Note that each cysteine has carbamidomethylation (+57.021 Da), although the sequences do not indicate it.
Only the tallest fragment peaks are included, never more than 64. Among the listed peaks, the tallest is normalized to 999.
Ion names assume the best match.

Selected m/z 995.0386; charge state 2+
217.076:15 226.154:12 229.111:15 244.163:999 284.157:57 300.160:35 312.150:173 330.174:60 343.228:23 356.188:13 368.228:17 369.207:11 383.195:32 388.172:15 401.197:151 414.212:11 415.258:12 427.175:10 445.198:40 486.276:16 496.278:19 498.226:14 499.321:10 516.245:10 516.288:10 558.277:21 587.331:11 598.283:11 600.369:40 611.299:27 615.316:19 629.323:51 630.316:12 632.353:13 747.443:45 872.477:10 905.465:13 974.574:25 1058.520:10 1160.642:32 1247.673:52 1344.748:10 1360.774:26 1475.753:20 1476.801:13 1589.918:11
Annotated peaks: 226.15 -> y2-H2O | 244.16 -> y2 | 300.16 -> b3 | 343.23 -> y3 | 383.20 -> b4-H2O | 401.20 -> b4 | 414.21 -> int(WNL) | 496.28 -> b5-H2O | 499.32 -> y5 | 600.37 -> y6 | 611.30 -> b6-H2O | 615.32 -> y11-H2O++ | 629.32 -> b6 | 630.32 -> b6 isotope | 747.44 -> y7 | 974.57 -> y9 | 1160.64 -> y10 | 1247.67 -> y11 | 1360.77 -> y12 | 1475.75 -> y13
Rank 1: ALDTLDLSWNLFTGVVPK
Confidence in the match: 99%
Modified residues: none; Calculated mass: 1988.0619 Da; Precursor mass error: +0.4 ppm; Explained intensity: 73%; Backbone bonds with an ion: 12 of 17; Taxon: Corchorus olitorius; Neutral mass: 1988.063 Da; Order taken from the database: A1-D3, N10-L11, G14-V15, P17-K18

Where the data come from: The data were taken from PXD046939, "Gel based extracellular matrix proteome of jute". The sample originates from Corchorus olitorius. The study builds a reference extracellular matrix (cell wall) proteome of jute seedlings, the stem-rot-susceptible cultivar O-4. The ECM fraction was purified by mechanical disruption and CaCl2 extraction, checked for purity against crude extract and supernatants on 1-D gels, and gel bands of the enriched fraction were identified by LC-MS/MS in three biological replicates. Proteins were proteolysed with trypsin. The instrument was TripleTOF 6600.